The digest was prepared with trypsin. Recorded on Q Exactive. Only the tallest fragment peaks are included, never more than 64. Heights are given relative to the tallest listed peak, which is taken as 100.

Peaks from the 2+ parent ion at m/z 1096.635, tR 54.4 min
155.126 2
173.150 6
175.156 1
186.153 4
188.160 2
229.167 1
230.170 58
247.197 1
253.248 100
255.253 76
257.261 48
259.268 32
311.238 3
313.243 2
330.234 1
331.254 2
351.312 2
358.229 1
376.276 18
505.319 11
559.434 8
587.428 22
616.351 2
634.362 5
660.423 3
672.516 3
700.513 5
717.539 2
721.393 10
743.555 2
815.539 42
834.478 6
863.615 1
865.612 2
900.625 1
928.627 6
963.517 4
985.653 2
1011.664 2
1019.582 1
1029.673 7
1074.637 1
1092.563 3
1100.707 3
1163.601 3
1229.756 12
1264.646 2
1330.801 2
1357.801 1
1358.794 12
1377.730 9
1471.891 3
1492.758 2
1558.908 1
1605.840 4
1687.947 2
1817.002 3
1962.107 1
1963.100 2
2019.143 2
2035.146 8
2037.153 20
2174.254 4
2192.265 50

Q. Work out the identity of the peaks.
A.
mz,ion
376.276,y1+ +K[TMT6plex]
505.319,y2+ +E
634.362,y3+ +E
721.393,y4+ +S
834.478,y5+ +L
963.517,y6+ +E
1092.563,y7+ +E
1163.601,y8+ +A
1264.646,y9+ +T
1377.730,y10+ +L
1492.758,y11+ +D
1605.840,y12+ +L
587.428,b1+ +[TMT6plex]-K[TMT6plex]
700.513,b2+ +L
815.539,b3+ +D
928.627,b4+ +L
1029.673,b5+ +T
1100.707,b6+ +A
1229.756,b7+ +E
1358.794,b8+ +E
1471.891,b9+ +L
1558.908,b10+ +S
1687.947,b11+ +E
1817.002,b12+ +E
616.351,y3-H2O+
1011.664,b5-H2O+
559.434,a1+
672.516,a2+
900.625,a4+
1330.801,a8+
2192.265,parent+
230.170,whole tag

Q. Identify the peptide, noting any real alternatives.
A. [TMT6plex]-K[TMT6plex]LDLTAEELSEEK[TMT6plex]
Match probability: 99%

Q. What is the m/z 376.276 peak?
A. Ion y1+ is the peak at m/z 376.276: the last residue (K), charge 1+.